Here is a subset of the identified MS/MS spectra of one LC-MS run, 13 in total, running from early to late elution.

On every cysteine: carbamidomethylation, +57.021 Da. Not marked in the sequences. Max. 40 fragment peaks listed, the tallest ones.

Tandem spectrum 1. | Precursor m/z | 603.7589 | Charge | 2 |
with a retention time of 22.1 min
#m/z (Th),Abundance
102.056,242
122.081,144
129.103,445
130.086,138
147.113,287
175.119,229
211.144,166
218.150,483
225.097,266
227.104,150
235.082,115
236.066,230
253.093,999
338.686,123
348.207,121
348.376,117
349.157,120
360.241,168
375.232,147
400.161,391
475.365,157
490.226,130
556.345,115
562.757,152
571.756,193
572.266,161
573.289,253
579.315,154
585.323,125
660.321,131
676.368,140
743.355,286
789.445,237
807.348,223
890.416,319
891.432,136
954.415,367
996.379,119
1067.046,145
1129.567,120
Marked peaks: 102.06 = immonium E | 129.10 = y1-H2O | 130.09 = y1-NH3 | 147.11 = y1 | 218.15 = y2 | 225.10 = a2 | 227.10 = internal-PE | 235.08 = b2-H2O | 253.09 = b2 | 400.16 = b3 | 571.76 = p-CH4SO^2+ | 573.29 = y5 | 660.32 = y6 | 743.36 = y7-CH4SO | 807.35 = y7 | 954.42 = y8
Likeliest peptide: DHFM[+15.9949]SPEEAK
Reliability: 0.99
Competing matches: n/a

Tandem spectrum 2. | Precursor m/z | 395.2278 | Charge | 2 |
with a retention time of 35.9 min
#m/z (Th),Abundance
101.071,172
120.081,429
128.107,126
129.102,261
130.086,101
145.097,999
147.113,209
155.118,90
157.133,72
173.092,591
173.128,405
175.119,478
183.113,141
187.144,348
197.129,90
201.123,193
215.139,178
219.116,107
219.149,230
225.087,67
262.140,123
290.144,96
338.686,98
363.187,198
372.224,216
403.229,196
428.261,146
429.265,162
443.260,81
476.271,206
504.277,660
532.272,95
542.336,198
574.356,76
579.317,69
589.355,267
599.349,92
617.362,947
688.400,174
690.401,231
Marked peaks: 145.10 = a2 | 173.09 = b2 | 175.12 = y1 | 187.14 = internal-LT-CO | 197.13 = internal-LT-H2O | 215.14 = internal-LT | 290.14 = y2 | 403.23 = y3 | 504.28 = y4 | 599.35 = y5-H2O | 617.36 = y5 | 688.40 = y6
Likeliest peptide: TALTLDR
Reliability: 0.95
Competing matches: n/a

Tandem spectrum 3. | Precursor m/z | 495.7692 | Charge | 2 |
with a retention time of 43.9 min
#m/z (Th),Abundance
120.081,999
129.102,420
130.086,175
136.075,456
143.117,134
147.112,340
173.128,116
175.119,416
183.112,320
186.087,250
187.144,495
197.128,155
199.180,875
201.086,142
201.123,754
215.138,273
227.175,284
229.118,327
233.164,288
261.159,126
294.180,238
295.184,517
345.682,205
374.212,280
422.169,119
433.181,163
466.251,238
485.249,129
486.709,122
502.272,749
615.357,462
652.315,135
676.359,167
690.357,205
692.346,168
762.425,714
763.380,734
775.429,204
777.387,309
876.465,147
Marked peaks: 120.08 = immonium F | 175.12 = y1 | 201.12 = a2 | 229.12 = b2 | 374.21 = y3 | 485.25 = y4-NH3 | 502.27 = y4 | 615.36 = y5 | 762.43 = y6
Likeliest peptide: EVFLQQAR
Reliability: 0.90
Competing matches: n/a

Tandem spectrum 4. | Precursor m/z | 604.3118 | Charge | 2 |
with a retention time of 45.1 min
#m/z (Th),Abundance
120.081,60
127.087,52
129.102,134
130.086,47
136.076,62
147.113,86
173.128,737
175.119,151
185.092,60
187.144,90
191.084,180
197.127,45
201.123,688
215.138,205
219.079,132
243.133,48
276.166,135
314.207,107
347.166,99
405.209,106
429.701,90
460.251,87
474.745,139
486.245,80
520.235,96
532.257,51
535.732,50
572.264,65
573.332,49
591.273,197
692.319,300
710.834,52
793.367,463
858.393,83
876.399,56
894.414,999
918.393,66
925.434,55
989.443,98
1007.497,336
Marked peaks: 173.13 = a2 | 175.12 = y1 | 187.14 = internal-IT-CO | 197.13 = internal-IT-H2O | 201.12 = b2 | 215.14 = internal-IT | 276.17 = y2 | 314.21 = b3 | 405.21 = y3 | 520.24 = y4 | 591.27 = y5 | 692.32 = y6 | 793.37 = y7 | 876.40 = y8-H2O | 894.41 = y8 | 1007.50 = y9
Likeliest peptide: SLITTTADETR
Reliability: 0.99
Competing matches: n/a

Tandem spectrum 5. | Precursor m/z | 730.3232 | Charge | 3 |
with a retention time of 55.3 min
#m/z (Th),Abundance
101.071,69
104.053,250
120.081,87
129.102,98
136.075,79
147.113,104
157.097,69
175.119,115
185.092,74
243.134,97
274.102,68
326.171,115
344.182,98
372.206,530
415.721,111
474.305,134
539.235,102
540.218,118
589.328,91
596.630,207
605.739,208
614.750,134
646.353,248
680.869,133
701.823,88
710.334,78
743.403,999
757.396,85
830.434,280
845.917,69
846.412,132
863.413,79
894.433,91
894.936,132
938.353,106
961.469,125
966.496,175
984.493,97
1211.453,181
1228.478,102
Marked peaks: 101.07 = a1 | 104.05 = immonium M | 120.08 = immonium F | 157.10 = internal-SP-CO | 175.12 = y1 | 185.09 = internal-SP | 274.10 = internal-TGD | 372.21 = y7^2+ | 415.72 = y8^2+ | 474.31 = y4 | 539.24 = b5-H2O | 540.22 = b5-NH3 | 589.33 = y5 | 605.74 = b12-H2O^2+ | 614.75 = b12^2+ | 646.35 = y6 | 701.82 = y14-H2O^2+ | 743.40 = y7 | 830.43 = y8 | 938.35 = b9-NH3 | 961.47 = y9 | 1211.45 = b12-NH3 | 1228.48 = b12
Likeliest peptide: QSFGHPDGETGDMSPGDTVVR
Reliability: 0.90
Competing matches: n/a

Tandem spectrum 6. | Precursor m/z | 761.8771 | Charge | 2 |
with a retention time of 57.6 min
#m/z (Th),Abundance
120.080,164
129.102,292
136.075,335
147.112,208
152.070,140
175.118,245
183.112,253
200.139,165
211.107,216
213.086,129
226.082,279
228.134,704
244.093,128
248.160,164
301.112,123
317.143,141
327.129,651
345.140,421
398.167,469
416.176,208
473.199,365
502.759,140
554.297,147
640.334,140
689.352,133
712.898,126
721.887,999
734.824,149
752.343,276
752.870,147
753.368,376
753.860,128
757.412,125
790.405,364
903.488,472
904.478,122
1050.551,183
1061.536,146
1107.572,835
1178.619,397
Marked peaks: 120.08 = immonium F | 129.10 = y1-H2O | 147.11 = y1 | 226.08 = b2-H2O | 244.09 = b2 | 317.14 = a3 | 327.13 = b3-H2O | 345.14 = b3 | 398.17 = b4-H2O | 416.18 = b4 | 473.20 = b5 | 554.30 = y9^2+ | 640.33 = y11^2+ | 689.35 = y5 | 752.87 = p-H2O^2+ | 753.37 = p-NH3^2+ | 790.41 = y6 | 903.49 = y7 | 1050.55 = y8 | 1107.57 = y9 | 1178.62 = y10
Likeliest peptide: [+42.0106]-SNTAGFLTEEQRK
Reliability: 0.99
Competing matches: n/a

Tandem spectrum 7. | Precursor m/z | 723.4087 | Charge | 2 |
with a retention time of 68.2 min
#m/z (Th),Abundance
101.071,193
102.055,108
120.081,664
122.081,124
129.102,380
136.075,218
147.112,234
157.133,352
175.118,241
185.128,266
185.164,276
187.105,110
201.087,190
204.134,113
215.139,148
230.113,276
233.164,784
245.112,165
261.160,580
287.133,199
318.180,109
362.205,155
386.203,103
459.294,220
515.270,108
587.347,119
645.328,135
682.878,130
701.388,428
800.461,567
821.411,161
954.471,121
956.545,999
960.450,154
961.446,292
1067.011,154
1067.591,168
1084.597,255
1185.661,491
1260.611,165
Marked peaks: 101.07 = immonium Q | 120.08 = immonium F | 129.10 = y1-H2O | 147.11 = y1 | 215.14 = internal-LT | 230.11 = internal-TQ | 233.16 = a2 | 261.16 = b2 | 287.13 = internal-TQG | 362.21 = b3 | 386.20 = internal-TQGV | 459.29 = y4 | 587.35 = y5 | 701.39 = y6 | 800.46 = y7 | 956.55 = y9 | 1067.59 = y10-NH3 | 1084.60 = y10 | 1185.66 = y11
Likeliest peptide: FLTQGVVNQAQLK
Reliability: 0.99
Competing matches: n/a

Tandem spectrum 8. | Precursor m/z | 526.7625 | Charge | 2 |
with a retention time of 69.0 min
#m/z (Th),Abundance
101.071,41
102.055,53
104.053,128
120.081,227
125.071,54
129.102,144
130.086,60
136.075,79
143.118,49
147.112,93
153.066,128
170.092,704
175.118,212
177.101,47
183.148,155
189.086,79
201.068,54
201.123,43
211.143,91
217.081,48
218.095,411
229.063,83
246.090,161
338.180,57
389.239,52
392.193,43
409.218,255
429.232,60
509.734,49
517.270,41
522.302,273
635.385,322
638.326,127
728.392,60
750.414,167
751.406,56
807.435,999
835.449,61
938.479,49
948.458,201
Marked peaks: 104.05 = immonium M | 136.08 = immonium Y | 175.12 = y1 | 218.10 = a2 | 229.06 = b2-NH3 | 246.09 = b2 | 338.18 = y2 | 392.19 = y3-NH3 | 409.22 = y3 | 522.30 = y4 | 635.39 = y5 | 750.41 = y6 | 807.44 = y7 | 938.48 = y8
Likeliest peptide: NMGDLIAYR
Reliability: 0.99
Competing matches: n/a

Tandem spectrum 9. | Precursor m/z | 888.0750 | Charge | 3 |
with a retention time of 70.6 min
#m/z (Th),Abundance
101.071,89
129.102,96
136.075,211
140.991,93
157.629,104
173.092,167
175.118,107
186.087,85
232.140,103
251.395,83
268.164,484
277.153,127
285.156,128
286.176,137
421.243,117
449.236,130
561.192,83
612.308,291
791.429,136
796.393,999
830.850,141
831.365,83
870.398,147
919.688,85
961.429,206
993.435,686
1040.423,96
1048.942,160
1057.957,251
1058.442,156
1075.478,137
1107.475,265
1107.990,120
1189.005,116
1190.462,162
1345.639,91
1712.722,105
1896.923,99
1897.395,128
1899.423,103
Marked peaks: 101.07 = immonium Q | 136.08 = immonium Y | 173.09 = b2 | 175.12 = y1 | 232.14 = y2 | 268.16 = b3-H2O | 277.15 = internal-LY | 286.18 = b3 | 421.24 = a4 | 449.24 = b4 | 612.31 = y6 | 796.39 = y8 | 830.85 = y15^2+ | 961.43 = y18-CH4SO^2+ | 993.44 = y18^2+ | 1048.94 = y19-H2O^2+ | 1057.96 = y19^2+
Likeliest peptide: ATLYVEPIDSHQYM[+15.9949]SDPSPPGEGR
Reliability: 0.90
Competing matches: n/a

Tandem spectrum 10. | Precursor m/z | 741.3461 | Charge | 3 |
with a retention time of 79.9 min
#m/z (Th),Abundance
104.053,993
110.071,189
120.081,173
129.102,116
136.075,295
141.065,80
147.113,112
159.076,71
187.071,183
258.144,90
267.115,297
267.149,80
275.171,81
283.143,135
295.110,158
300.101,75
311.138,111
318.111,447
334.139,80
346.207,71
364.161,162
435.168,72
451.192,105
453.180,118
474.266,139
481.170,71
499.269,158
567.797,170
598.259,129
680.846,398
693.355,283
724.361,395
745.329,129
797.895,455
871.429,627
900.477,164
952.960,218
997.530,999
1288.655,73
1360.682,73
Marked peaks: 104.05 = immonium M | 110.07 = immonium H | 120.08 = immonium F | 129.10 = y1-H2O | 136.08 = immonium Y | 147.11 = y1 | 159.08 = a2 | 187.07 = b2 | 258.14 = y2-NH3 | 267.12 = internal-MY-CO | 275.17 = y2 | 283.14 = internal-YF-CO | 295.11 = internal-MY | 300.10 = b3-H2O | 311.14 = internal-YF | 318.11 = b3 | 346.21 = y3 | 364.16 = internal-PEH | 451.19 = internal-SPEH | 453.18 = a4 | 474.27 = y4 | 481.17 = b4 | 499.27 = y9^2+ | 567.80 = y10^2+ | 680.85 = y12^2+ | 724.36 = y13^2+ | 797.90 = y14^2+ | 871.43 = y15^2+ | 900.48 = y8 | 952.96 = y16^2+ | 997.53 = y9 | 1360.68 = y12
Likeliest peptide: ADMYFFSPEHPPLTDQAQK
Reliability: 0.99
Competing matches: n/a

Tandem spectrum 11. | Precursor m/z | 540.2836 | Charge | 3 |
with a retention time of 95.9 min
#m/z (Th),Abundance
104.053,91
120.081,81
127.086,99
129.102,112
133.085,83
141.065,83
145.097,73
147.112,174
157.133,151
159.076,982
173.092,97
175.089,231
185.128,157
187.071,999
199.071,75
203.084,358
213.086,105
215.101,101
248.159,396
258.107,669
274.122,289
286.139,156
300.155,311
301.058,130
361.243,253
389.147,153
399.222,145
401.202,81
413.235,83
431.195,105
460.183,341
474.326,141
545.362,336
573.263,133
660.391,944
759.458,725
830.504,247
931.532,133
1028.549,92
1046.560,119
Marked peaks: 104.05 = immonium M | 129.10 = y1-H2O | 145.10 = internal-TA-CO | 147.11 = y1 | 157.13 = internal-AL-CO | 159.08 = a2 | 173.09 = internal-TA | 175.09 = internal-AM-CO | 185.13 = internal-AL | 187.07 = b2 | 203.08 = internal-AM | 215.10 = internal-VD | 248.16 = y2 | 258.11 = b3 | 274.12 = internal-AAM | 286.14 = internal-AVD | 300.16 = internal-ALD | 361.24 = y3 | 389.15 = b4 | 399.22 = internal-VDAL | 401.20 = internal-ALDT | 413.24 = internal-DALI | 431.20 = internal-MALD | 460.18 = b5 | 474.33 = y4 | 545.36 = y5 | 573.26 = b6 | 660.39 = y6 | 759.46 = y7 | 830.50 = y8 | 931.53 = y9 | 1028.55 = y10-H2O | 1046.56 = y10
Likeliest peptide: DAAMALDTAVDALITK
Reliability: 0.99
Competing matches: n/a

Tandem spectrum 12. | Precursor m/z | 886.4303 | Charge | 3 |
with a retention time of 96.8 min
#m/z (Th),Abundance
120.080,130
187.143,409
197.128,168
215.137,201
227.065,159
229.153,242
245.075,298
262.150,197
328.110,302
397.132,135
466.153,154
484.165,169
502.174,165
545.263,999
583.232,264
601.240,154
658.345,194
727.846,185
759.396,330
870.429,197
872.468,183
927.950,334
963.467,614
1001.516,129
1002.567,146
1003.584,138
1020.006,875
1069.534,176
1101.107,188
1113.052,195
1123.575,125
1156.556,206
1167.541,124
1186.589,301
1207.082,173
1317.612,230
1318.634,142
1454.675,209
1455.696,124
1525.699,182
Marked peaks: 187.14 = internal-TI-CO | 197.13 = internal-TI-H2O | 215.14 = internal-TI | 227.07 = b2-H2O | 245.08 = b2 | 262.15 = y2 | 328.11 = b3-H2O | 502.17 = b5-H2O | 545.26 = y5 | 601.24 = b6-H2O | 658.35 = y6 | 727.85 = y13^2+ | 759.40 = y7 | 870.43 = y16^2+ | 872.47 = y8 | 927.95 = y17^2+ | 963.47 = y18^2+ | 1001.52 = y9 | 1020.01 = y19^2+ | 1069.53 = y20^2+ | 1113.05 = y21^2+ | 1156.56 = y22^2+ | 1186.59 = y11 | 1207.08 = y23^2+ | 1317.61 = y12 | 1454.68 = y13 | 1525.70 = y14
Likeliest peptide: EDTSSVLADTIAHMGQELTLPGESR
Reliability: 0.99
Competing matches: n/a

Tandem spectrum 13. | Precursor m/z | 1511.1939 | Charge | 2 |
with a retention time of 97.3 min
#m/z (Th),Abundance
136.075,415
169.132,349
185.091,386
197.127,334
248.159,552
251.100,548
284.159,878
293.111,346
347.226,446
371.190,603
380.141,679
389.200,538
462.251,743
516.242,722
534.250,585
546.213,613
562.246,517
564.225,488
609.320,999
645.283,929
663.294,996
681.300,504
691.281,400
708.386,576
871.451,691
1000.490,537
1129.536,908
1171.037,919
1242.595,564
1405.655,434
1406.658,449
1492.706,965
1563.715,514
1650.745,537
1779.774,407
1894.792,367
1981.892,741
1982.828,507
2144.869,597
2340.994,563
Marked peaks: 136.08 = immonium Y | 169.13 = internal-PV-CO | 185.09 = b2-H2O | 197.13 = internal-PV | 248.16 = y2 | 251.10 = internal-SY | 284.16 = b3-H2O | 293.11 = internal-YE | 347.23 = y3 | 371.19 = b4-H2O | 380.14 = internal-SYE | 389.20 = b4 | 462.25 = y4 | 534.25 = b5-H2O | 562.25 = internal-PVYSD | 609.32 = y5 | 663.29 = b6-H2O | 681.30 = b6 | 708.39 = y6 | 871.45 = y7 | 1000.49 = y8 | 1129.54 = y9 | 1171.04 = y20^2+ | 1492.71 = y12 | 1981.89 = y17
Likeliest peptide: TTVSYEPVYSDESASYIEEYVFDVTK
Reliability: 0.99
Competing matches: n/a

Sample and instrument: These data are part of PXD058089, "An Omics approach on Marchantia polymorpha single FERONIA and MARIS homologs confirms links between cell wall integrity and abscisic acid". Sample from Marchantia polymorpha. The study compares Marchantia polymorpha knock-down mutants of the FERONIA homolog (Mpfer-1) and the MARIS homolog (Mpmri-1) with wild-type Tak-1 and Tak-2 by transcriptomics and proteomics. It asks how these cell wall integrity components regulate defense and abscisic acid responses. Conditions of this sample: run type: fraction series; material: thallus with rhizoids; pooled conditions: Tak-1, Tak-2, Mpfer-1, Mpmri-1; extract: strong cation exchange fractionation; fraction: SCX fraction 6. Protein digestion was performed with trypsin. Peptides were fragmented with HCD and the spectra were recorded on Q Exactive Plus.